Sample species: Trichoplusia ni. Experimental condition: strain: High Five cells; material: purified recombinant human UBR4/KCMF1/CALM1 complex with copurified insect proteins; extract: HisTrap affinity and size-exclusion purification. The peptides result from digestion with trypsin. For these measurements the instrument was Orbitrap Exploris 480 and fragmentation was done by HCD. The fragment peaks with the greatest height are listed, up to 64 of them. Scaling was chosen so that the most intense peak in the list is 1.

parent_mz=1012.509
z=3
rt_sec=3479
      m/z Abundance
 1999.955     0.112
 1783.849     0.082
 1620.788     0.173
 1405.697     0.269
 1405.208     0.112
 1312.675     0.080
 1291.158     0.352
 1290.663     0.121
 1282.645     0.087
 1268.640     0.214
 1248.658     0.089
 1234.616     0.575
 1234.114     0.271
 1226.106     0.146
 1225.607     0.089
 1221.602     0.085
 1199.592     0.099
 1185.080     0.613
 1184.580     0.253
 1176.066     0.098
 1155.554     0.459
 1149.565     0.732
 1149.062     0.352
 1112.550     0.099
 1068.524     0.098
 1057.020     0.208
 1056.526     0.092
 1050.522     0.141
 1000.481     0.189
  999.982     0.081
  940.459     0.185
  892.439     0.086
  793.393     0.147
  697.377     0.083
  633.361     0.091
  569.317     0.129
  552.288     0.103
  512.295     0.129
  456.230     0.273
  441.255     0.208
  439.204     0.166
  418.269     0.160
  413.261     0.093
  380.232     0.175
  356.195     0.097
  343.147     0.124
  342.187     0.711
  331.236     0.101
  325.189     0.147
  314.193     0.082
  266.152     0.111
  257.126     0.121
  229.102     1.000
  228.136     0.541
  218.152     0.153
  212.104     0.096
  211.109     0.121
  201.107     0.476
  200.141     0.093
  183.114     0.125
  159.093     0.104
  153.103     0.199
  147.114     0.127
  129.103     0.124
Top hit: LNPMIVAGQINTYSQHISQFC[Carbamidomethyl]SQSLAK (prob. 0.99)
Modifications: carbamidomethylation on C21
Formula: C132H211N37O41S2
Calculated monoisotopic mass: 3034.5005 Da
Intensity explained: 86%
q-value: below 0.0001
Protein's organism: Trichoplusia ni
Residues the ladder does not order: L1-N2, G8-Q9, N11-T12, S14-Q15, S22-Q23
Fragment assignments: 129.103 = y(1)-H2O, 147.114 = y(1), 200.141 = a(2), 201.107 = int PM-CO, 211.109 = b(2)-NH3, 212.104 = int NP, 218.152 = y(2), 228.136 = b(2), 229.102 = int PM, 257.126 = int AGQ, 325.189 = b(3), 331.236 = y(3), 342.187 = int PMI, 343.147 = int NPM, 356.195 = int QIN, 418.269 = y(4), 439.204 = b(4)-NH3, 441.255 = int PMIV, 456.230 = b(4), 512.295 = int PMIVA, 552.288 = b(5)-NH3, 569.317 = b(5), 633.361 = y(6), 793.393 = y(7), 892.439 = y(15)++, 940.459 = y(8), 999.982 = y(17)++, 1000.481 = y(17)++ isotope, 1056.526 = y(18)++, 1057.020 = y(18)++ isotope, 1068.524 = y(9), 1149.062 = y(20)++, 1149.565 = y(20)++ isotope, 1155.554 = y(10), 1176.066 = y(21)-NH3++, 1184.580 = y(21)++, 1185.080 = y(21)++ isotope, 1225.607 = y(22)-NH3++, 1226.106 = y(22)-NH3++ isotope, 1234.114 = y(22)++, 1234.616 = y(22)++ isotope, 1268.640 = y(11), 1290.663 = y(23)++, 1291.158 = y(23)++ isotope, 1405.697 = y(12), 1620.788 = y(14), 1783.849 = y(15)